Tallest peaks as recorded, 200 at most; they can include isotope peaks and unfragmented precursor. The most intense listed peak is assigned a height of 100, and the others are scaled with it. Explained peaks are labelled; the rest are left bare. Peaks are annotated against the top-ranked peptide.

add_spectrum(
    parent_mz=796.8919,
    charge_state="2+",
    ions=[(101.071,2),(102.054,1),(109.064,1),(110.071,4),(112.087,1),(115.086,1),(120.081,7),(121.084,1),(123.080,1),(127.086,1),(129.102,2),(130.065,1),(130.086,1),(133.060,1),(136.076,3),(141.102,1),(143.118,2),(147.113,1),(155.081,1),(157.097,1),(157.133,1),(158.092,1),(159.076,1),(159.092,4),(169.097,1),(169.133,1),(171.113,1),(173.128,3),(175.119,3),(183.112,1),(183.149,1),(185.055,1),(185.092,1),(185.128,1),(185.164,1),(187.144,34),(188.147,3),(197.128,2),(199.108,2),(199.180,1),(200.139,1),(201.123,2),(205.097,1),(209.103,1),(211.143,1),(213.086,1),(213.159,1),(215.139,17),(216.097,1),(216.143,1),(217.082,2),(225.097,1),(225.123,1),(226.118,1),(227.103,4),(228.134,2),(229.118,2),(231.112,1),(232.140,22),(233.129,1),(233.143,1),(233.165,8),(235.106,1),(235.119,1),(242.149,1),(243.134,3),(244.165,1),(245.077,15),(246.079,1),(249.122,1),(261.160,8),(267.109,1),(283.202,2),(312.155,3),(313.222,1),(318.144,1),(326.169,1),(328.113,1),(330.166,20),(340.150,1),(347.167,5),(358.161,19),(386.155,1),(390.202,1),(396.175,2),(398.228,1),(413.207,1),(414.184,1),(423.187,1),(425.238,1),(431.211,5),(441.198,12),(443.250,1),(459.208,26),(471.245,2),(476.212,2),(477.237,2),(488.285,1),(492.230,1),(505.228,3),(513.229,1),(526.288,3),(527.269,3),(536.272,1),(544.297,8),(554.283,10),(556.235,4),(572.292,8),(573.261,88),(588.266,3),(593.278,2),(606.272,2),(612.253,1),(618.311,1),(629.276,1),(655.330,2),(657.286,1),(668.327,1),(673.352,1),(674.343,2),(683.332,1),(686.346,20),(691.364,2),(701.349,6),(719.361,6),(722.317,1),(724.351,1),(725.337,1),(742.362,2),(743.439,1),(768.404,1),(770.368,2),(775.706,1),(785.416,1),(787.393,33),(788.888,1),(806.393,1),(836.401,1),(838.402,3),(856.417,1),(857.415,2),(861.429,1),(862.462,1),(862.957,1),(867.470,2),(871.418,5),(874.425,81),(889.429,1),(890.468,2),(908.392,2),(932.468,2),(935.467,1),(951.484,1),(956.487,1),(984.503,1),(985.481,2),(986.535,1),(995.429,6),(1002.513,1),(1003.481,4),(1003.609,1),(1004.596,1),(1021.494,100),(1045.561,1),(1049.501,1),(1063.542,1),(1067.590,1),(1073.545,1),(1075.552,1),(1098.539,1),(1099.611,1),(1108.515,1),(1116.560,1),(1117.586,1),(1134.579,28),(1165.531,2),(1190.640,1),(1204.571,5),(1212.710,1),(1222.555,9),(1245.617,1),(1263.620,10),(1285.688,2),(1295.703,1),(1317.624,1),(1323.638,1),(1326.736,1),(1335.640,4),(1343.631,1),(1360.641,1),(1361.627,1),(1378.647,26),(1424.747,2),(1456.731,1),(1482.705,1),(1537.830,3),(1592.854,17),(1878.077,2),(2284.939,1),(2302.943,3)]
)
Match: unidentified
Measured neutral mass: 1591.769 Da

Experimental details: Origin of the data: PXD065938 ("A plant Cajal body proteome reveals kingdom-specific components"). Sample: Nicotiana benthamiana. Recorded for this sample: material: leaf nuclear fractions and isolated Cajal bodies; extract: fluorescence-activated sorted nuclei and particles, crosslink reversed; method: label-free, Orbitrap Exploris 480, top20 HCD; pooled peak list. Peptides were generated by digestion with trypsin. The peak lists were processed by MaxQuant, which moves fragments of known charge to their 1+ m/z.